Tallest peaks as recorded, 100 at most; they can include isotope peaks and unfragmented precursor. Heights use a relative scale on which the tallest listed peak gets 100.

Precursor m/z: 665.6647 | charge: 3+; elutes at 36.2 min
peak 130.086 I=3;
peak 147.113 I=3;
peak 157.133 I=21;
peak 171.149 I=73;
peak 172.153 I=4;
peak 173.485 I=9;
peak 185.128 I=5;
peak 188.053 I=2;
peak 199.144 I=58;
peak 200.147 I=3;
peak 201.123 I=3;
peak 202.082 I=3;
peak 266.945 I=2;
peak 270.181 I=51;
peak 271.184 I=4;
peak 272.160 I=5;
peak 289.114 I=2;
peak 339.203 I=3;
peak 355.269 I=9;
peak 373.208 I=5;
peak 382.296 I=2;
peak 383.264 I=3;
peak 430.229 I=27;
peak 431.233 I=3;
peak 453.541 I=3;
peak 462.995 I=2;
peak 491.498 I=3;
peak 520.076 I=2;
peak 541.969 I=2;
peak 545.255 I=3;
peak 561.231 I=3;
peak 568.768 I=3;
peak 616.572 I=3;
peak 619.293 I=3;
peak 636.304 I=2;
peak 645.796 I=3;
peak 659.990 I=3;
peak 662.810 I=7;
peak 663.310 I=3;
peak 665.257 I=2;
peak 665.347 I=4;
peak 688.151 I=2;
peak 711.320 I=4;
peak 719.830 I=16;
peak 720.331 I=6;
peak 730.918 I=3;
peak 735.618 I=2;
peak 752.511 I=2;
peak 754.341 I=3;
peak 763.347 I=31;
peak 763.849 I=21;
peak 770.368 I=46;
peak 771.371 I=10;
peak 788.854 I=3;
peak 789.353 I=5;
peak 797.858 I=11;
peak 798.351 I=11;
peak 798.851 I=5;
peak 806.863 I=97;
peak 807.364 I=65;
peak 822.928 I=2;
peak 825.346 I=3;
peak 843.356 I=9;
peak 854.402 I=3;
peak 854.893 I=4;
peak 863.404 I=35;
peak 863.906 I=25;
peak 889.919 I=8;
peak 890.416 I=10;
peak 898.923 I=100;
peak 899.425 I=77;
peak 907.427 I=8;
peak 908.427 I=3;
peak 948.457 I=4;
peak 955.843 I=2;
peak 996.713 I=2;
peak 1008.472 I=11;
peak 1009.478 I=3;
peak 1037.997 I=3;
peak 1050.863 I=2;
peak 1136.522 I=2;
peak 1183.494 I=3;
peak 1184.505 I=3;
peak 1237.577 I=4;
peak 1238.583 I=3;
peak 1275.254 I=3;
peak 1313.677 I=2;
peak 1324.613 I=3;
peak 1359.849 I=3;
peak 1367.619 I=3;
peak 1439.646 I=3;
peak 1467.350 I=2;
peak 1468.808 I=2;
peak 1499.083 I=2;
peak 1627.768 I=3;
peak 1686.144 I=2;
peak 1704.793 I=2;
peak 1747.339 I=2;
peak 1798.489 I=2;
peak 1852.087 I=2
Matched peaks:
ion	m/z
y1-NH3	130.086
y1	147.113
int(AI-CO)	157.133
a2	171.149
a2 M+1	172.153
int(AI)	185.128
b2	199.144
b2 M+1	200.147
int(IS)	201.123
int(SN)	202.082
b3	270.181
b3 M+1	271.184
int(AIS)	272.160
int(SSN)	289.114
a4	355.269
y3	373.208
b4	383.264
y4	430.229
y4 M+1	431.233
y5	545.255
y10++	568.768
y11++	619.293
parent-NH3+++	659.990
y12++	662.810
y12++ M+1	663.310
y13-NH3++	711.320
y13++	719.830
y13++ M+1	720.331
y14-H2O++	754.341
y14++	763.347
y14++ M+1	763.849
y7	770.368
y7 M+1	771.371
y15-H2O++	797.858
y15++	806.863
y15++ M+1	807.364
y16-H2O++	854.402
y16-NH3++	854.893
y16++	863.404
y16++ M+1	863.906
y17-H2O++	889.919
y17-H2O++ M+1	890.416
y17++	898.923
y17++ M+1	899.425
y8	907.427
y8 M+1	908.427
y18++	948.457
y9	1008.472
y9 M+1	1009.478
y10	1136.522
y11	1237.577
y11 M+1	1238.583
y12	1324.613
Possible sequences:
1. VVAISSNSTQTHPQDGPEK (confidence 0.99)
PTMs: none; Molecular formula: C83H135N25O32; Calculated monoisotopic mass: 1993.9705 Da; Precursor error: +0.9 ppm; Explained intensity: 86%; Species: Chlamydomonas reinhardtii; Neutral mass: 1993.972 Da

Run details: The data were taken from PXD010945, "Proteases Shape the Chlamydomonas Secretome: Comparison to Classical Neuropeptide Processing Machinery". The origin of the sample is Chlamydomonas reinhardtii. Recorded for this sample: material: soluble secretome of mating gametes; extract: SDS-PAGE gel slice, tryptic digest. The protease here was trypsin. Instrument of acquisition: Orbitrap Fusion.